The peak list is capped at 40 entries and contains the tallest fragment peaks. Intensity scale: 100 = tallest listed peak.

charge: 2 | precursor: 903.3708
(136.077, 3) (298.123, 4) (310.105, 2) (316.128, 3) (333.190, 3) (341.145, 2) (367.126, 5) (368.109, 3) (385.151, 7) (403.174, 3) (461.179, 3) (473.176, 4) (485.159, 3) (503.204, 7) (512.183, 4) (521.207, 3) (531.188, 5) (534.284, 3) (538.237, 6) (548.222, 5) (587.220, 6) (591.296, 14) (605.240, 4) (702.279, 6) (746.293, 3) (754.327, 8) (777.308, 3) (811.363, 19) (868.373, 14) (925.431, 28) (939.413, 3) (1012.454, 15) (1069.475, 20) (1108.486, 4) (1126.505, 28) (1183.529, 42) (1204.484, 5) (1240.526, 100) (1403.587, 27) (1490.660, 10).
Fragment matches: imm Y at 136.077, b5 at 316.128, y3 at 333.190, b6-H2O at 385.151, b7-H2O at 548.222, y7 at 591.296, b8-H2O at 605.240, y9 at 811.363, y11 at 925.431, y12 at 1012.454, y13 at 1069.475, y14-H2O at 1108.486, y14 at 1126.505, y15 at 1183.529, y16 at 1240.526, y17 at 1403.587, y18 at 1490.660
Candidate peptides: {"GGSGGSYGGGGSGGGYGGGSGSR[+14.0157]": 0.40, "none of these": 0.60}
Precursor neutral mass: 1804.727 Da

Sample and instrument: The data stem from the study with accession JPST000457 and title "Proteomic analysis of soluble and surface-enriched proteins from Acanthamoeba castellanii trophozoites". The study profiles proteins of Acanthamoeba castellanii trophozoites to find candidates for immunodiagnosis and host infection. Soluble and surface-enriched protein fractions were separated by SDS-PAGE, and excised gel bands were analysed by LC-MS/MS. Recorded for this sample: organism: Acanthamoeba castellanii; material: trophozoite cells; method: SDS-PAGE gel bands, nanoESI LC-MS/MS. Proteins were proteolysed with trypsin.